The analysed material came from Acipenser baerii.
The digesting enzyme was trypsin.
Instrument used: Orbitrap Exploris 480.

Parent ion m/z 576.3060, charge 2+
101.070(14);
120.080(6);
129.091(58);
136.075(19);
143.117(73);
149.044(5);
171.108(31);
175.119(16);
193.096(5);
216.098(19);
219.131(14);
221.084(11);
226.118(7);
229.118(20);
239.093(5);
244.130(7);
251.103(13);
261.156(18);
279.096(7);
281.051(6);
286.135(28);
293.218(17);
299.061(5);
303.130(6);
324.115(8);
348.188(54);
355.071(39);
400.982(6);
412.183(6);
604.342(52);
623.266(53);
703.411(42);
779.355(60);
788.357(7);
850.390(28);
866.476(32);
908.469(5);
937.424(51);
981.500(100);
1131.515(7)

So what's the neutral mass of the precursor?
1150.597 Da, i.e. (m/z − 1.00728) × 2.

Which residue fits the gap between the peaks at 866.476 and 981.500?
Measured gap 115.024 versus residue mass 115.027: a match to aspartate (D).

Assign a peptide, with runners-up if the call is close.
AVDYVQTSLR
Match confidence: 99%
Other candidates: none found

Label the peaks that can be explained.
101.070 = imm(Q); 136.075 = imm(Y); 143.117 = a2; 175.119 = y1; 604.342 = y5; 703.411 = y6; 866.476 = y7; 981.500 = y8
Probable second peptide in the scan: TNSAGVGIEC[+45.9877]R, 2+, precursor 576.76. Ions: 216.098 = b2; 303.130 = b3; 324.115 = y2; 623.266 = y5; 779.355 = y7; 850.390 = y8; 937.424 = y9